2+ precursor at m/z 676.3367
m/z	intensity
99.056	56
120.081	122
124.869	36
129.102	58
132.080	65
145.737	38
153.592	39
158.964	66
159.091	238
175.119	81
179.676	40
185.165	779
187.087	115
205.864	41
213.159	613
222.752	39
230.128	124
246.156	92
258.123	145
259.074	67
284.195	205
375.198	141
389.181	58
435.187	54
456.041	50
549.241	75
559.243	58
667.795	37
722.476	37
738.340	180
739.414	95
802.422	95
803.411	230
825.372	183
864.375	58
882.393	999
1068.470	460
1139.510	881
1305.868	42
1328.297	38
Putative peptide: VIAWGSTFDEAR (almost certain, 99%)
Modifications: none
Chemical formula: C61H90N16O19
Calculated mass: 1350.6568 Da
Share of listed intensity explained: 78%
Backbone bonds with an ion: 8 of 11
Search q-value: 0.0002
Protein match: Acetyl-CoA/propionyl-CoA carboxylase, biotin carboxylation subunit (accC, A0A2K5ASZ3)
Position in protein: 391-402
Protein's organism: Candidatus Nitrosocaldus
Order not fixed by the main ion series: V1-I2, T7-D9
Fragment ions:
mz,ion
175.12,y1
246.16,y2
375.20,y3
738.34,y6
825.37,y7
882.39,y8
1068.47,y9
1139.51,y10
213.16,b2
284.20,b3
864.38,y8-H2O
185.17,a2
230.13,internal AW-CO
258.12,internal AW
120.08,imm(F)
159.09,imm(W)

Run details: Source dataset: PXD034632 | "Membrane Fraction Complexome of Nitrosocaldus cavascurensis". Species sampled: Candidatus Nitrosocaldus cavascurensis. The sample: material: cell membrane fraction; medium: freshwater medium with 1 mM ammonium chloride and 1 mM pyruvate; setting: bioreactor batch culture at 68 °C, pH 7.0; extract: n-dodecyl-beta-D-maltoside solubilized membrane proteins, blue-native PAGE gel bands. Protein cleavage by trypsin. MS/MS acquired on Q Exactive HF. The software merged each recognised isotope cluster into one peak at charge 1.